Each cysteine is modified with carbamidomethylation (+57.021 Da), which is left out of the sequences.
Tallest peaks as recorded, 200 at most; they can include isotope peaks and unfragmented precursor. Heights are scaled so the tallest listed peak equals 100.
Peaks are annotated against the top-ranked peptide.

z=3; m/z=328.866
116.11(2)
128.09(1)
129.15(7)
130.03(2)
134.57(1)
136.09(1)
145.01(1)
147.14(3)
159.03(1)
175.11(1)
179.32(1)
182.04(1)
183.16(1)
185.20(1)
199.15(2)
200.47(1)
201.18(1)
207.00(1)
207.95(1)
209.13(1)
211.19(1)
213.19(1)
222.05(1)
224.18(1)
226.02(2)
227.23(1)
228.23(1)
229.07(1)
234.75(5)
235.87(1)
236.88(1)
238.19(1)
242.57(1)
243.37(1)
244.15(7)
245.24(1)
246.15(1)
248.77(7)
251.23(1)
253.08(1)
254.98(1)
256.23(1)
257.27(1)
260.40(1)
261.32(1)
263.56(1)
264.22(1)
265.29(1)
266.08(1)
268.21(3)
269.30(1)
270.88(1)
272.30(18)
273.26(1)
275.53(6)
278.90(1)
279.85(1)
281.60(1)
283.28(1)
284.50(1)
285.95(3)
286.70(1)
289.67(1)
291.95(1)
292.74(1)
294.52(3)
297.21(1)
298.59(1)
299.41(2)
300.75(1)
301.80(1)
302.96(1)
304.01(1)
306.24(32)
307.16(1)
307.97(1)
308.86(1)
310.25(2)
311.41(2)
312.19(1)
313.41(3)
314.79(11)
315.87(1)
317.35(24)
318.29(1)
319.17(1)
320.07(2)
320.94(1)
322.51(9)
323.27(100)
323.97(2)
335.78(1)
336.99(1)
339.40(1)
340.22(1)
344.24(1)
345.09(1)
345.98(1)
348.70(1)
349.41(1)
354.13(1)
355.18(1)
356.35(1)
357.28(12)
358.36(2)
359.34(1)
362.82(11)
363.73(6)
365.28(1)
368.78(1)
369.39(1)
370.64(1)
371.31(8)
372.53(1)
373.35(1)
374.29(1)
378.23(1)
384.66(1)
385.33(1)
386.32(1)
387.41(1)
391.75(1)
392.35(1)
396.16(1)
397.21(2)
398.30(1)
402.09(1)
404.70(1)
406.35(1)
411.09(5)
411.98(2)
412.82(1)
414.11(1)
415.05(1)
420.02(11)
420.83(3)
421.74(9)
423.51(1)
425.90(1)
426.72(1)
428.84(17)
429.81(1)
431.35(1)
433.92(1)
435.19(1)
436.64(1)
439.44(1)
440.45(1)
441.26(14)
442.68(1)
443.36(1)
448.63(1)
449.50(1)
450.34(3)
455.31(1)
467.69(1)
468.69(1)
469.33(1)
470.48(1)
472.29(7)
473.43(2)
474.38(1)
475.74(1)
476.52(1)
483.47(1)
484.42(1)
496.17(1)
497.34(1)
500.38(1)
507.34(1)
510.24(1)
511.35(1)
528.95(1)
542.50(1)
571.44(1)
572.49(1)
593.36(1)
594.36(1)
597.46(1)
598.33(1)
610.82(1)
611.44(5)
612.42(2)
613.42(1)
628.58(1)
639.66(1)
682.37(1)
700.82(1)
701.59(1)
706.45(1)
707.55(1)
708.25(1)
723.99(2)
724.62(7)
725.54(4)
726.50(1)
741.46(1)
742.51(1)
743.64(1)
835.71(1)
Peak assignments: y(1) = 147.14 | y(2) = 244.15 | y(3) = 357.28 | y(4) = 472.29 | y(7) 2+ = 428.84 | b(5) 2+ = 314.79 | b(6) 2+ = 371.31 | y(1)-H2O = 129.15 | b(2)-NH3 = 268.21 | b(7) 2+ or y(7)-H2O 2+ = 420.02 | parent-H2O 3+ = 323.27 | y(3) 13C = 358.36 | y(4) 13C = 473.43
Candidate sequences:
  KREVDLPK [confident, 99%]
PTMs: none
Formula: C43H77N13O13
Monoisotopic mass: 983.5764 Da
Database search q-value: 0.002
Protein match: Homoserine dehydrogenase (hom, P19582)
Location: 50-57
Taxon: Bacillus subtilis
Observed mass: 983.576 Da

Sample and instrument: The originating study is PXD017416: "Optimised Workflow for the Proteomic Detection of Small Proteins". Sample origin: Bacillus subtilis subsp. subtilis str. 168. Digestion enzyme: trypsin. Fragmented using CID. Fragment m/z values are accurate only to about 0.5.